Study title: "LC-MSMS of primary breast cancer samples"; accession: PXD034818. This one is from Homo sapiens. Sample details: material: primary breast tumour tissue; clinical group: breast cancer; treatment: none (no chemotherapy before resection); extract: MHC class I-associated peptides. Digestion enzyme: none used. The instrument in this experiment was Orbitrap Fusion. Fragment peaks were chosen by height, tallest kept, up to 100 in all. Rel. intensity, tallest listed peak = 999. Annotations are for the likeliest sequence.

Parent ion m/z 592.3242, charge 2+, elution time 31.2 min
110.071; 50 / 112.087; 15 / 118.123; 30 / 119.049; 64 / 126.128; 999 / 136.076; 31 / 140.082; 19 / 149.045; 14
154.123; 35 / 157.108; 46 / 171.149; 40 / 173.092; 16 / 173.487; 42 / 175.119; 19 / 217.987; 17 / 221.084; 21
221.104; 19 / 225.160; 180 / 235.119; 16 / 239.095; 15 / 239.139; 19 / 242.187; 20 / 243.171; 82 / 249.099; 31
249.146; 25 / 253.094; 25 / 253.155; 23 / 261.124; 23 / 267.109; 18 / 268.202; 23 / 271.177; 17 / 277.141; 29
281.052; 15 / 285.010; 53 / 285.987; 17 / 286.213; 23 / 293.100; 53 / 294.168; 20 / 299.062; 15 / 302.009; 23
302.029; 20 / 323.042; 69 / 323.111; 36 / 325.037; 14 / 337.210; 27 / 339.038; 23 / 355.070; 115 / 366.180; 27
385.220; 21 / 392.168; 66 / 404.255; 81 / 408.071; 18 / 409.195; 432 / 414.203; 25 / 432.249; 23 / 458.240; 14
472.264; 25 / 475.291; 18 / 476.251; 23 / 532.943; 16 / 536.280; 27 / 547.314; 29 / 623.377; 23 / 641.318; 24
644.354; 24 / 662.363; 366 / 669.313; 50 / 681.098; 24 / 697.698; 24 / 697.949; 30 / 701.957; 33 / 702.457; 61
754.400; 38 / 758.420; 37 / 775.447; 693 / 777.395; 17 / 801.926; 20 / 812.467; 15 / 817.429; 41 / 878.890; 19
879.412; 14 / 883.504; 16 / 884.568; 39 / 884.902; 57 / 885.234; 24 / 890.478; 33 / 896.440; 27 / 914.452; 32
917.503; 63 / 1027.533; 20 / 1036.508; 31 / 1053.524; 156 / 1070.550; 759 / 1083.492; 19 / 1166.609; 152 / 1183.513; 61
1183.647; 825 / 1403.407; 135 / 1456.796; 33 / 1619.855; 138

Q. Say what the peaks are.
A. immonium H (110.071), immonium R-NH3 (112.087), immonium Y (136.076), y2-NH3 (271.177), b2-NH3 (277.141), b2 (294.168), y3-NH3 (385.220), b3-NH3 (392.168), b3 (409.195), a5 (641.318), int(PYINR) (644.354), b5 (669.313), y6-NH3 (758.420), y6 (775.447), b7-NH3 (879.412), y7 (890.478), b7 (896.440), y8 (1027.533)

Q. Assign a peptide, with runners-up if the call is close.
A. RHDPYINRI
ID confidence: confident, 99%

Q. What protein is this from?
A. mRNA-decapping enzyme 1B (DCP1B, Q8IZD4), residues 23 to 31.

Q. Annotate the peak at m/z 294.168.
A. m/z 294.168 is assigned as b2, that is, the first 2 residues (RH), charge 1+.

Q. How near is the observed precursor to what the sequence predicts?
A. The mass error is +6.8 ppm, as the calculated m/z is 592.3202.